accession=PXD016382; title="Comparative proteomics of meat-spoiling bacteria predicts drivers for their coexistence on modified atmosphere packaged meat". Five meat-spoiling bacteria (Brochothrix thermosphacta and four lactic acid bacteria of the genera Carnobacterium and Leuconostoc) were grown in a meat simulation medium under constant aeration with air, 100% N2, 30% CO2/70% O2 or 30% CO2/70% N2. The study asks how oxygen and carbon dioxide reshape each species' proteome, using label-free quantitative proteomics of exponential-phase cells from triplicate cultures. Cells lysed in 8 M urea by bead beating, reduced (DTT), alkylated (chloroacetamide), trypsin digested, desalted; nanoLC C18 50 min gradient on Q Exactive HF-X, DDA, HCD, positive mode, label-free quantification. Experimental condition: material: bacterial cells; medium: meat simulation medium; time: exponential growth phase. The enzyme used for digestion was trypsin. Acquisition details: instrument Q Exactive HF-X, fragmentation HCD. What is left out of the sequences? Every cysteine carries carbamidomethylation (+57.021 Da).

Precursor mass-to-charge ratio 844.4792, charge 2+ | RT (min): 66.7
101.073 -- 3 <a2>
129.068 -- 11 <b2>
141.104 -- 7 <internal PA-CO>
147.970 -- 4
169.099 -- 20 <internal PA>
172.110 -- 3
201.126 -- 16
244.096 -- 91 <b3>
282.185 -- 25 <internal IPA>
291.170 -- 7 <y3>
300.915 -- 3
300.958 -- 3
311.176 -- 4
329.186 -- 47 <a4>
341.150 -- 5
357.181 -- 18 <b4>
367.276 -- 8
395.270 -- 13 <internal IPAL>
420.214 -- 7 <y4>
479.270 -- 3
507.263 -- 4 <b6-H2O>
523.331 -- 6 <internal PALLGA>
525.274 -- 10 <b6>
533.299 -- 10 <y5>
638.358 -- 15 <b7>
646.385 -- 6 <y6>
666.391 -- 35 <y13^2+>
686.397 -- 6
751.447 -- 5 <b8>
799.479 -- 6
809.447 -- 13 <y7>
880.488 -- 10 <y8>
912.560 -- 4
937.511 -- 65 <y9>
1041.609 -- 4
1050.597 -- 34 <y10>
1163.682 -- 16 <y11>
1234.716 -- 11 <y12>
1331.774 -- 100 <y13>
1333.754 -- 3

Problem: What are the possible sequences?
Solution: GADIPALLGAYILEGSK - confident

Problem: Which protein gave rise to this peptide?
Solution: Tyrosine decarboxylase (tdc, A0AAW8R8H0, Carnobacterium divergens), residues 424 to 440 (other genes whose proteins hold it: 1).

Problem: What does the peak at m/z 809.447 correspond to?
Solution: The signal at m/z 809.447 is annotated y7: the last 7 residues (YILEGSK), charge 1+.

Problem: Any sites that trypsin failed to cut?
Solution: None present.

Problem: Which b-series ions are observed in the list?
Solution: b2, b3, b4, b6, b7 and b8.